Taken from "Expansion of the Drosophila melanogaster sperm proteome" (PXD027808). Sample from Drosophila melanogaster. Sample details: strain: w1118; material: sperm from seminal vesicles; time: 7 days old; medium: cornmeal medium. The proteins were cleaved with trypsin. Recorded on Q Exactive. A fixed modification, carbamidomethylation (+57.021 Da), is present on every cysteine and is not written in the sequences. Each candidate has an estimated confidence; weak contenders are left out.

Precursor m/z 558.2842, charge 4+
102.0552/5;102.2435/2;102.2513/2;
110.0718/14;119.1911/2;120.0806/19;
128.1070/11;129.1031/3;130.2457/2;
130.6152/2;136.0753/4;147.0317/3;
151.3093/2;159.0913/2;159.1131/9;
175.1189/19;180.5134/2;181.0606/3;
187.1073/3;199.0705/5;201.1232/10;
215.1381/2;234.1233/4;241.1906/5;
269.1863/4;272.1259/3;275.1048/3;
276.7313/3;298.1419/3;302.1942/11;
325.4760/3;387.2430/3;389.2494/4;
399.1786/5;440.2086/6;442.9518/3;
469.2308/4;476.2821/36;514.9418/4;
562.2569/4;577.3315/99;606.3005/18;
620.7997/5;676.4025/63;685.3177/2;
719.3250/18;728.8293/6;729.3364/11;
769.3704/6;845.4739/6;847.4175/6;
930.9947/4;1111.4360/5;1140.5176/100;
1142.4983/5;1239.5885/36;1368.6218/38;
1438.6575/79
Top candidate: NFHFIHASADVESVVTSTIR
How sure: strong, 90%
PTMs: none
Chemical formula: C99H152N28O31
Theoretical neutral mass: 2229.1178 Da
From protein: Multifunctional fusion protein (P5CDh1, Q8T3P0)
Position in protein: 330-349
Protein's organism: Drosophila melanogaster
Observed mass: 2229.108 Da
Residues the ladder does not order: N1-H3, F4-D10, S13-V14, T18-I19
Interpreted peaks: 1140.52 -> b10; 577.33 -> y5; 1438.66 -> b13-NH3; 676.40 -> y6; 1368.62 -> b12; 1239.59 -> b11; 476.28 -> y4; 175.12 -> y1; 120.08 -> imm F; 719.33 -> b13-H2O++; 110.07 -> imm H; 201.12 -> int. VT; 159.11 -> int. SV-CO; 845.47 -> y8-NH3; 102.06 -> imm E; 399.18 -> b3; 389.25 -> y3; 562.26 -> b10-NH3++; 234.12 -> a2; 187.11 -> int. SV; 215.14 -> int. TI